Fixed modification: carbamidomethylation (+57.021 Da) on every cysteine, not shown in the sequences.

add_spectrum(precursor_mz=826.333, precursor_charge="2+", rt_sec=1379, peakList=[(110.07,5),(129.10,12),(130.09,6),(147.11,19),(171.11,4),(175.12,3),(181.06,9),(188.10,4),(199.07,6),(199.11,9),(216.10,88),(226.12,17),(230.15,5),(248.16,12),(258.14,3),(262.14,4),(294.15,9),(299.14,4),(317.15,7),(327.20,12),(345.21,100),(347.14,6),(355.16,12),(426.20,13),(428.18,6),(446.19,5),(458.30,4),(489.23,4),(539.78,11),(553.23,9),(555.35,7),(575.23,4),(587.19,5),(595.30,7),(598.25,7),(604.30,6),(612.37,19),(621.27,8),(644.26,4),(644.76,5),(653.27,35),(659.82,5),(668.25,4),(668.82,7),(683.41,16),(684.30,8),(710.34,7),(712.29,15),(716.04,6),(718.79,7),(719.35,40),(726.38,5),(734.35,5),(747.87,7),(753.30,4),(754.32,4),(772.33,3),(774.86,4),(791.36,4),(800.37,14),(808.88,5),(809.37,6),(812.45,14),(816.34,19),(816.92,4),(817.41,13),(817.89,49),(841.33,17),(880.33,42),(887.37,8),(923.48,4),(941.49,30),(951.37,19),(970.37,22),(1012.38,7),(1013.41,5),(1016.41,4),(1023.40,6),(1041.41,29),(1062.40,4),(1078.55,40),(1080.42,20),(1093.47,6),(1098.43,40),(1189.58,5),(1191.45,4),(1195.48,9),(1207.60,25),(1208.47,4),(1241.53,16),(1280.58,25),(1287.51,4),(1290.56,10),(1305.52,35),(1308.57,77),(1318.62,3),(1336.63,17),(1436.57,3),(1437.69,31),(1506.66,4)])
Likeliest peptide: SQMPQEAPDDSGDM[Oxidation]K
Confidence in the match: 99%
Modifications: oxidation on M14
Elemental formula: C64H102N18O29S2
Share of listed intensity explained: 33%
Cleavages seen: 10 of 14
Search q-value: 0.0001
Protein: Ankycorbin (Rai14, Q9EP71)
Location: 617-631
Order taken from the database: S1-Q2, P8-D9, S11-D13
Fragment annotation: 129.10 [y1-H2O] | 130.09 [y1-NH3] | 147.11 [y1] | 188.10 [a2] | 199.07 [b2-NH3] | 216.10 [b2] | 230.15 [y2-CH4SO] | 294.15 [y2] | 347.14 [b3] | 355.16 [int(PQE)] | 426.20 [int(PQEA)] | 489.23 [y5-CH4SO] | 553.23 [y5] | 587.19 [int(PDDSGD)] | 621.27 [y12-CH4SO++] | 644.26 [y12-H2O++] | 644.76 [y12-NH3++] | 653.27 [y12++] | 668.25 [y6] | 718.79 [y13++] | 754.32 [b7-H2O] | 772.33 [b7] | 816.34 [y8-CH4SO] | 880.33 [y8] | 887.37 [y9-CH4SO] | 951.37 [y9] | 1016.41 [y10-CH4SO] | 1062.40 [y10-H2O] | 1080.42 [y10] | 1191.45 [y11-NH3] | 1208.47 [y11] | 1241.53 [y12-CH4SO] | 1287.51 [y12-H2O] | 1305.52 [y12] | 1436.57 [y13]
Likely interfering peptide: SQTEEHEEAGPLPTK, charge 2, m/z 826.89; its peaks: 248.16 [y2] | 317.15 [b3] | 345.21 [y3] | 446.19 [b4] | 458.30 [y4] | 555.35 [y5] | 575.23 [b5] | 612.37 [y6] | 683.41 [y7] | 712.29 [b6] | 812.45 [y8] | 841.33 [b7] | 941.49 [y9] | 970.37 [b8] | 1041.41 [b9] | 1078.55 [y10] | 1098.43 [b10] | 1195.48 [b11] | 1207.60 [y11] | 1308.57 [b12] | 1336.63 [y12] | 1437.69 [y13] | 1506.66 [b14]

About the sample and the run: The analysed material came from Mus musculus. Recorded for this sample: strain: Min6; material: pancreatic beta cell line cells; treatment: anti-Flag pull-down; extract: Flag immunoprecipitation eluate. Proteins were proteolysed with trypsin. The instrument in this experiment was Orbitrap Fusion Lumos; ions were fragmented by HCD.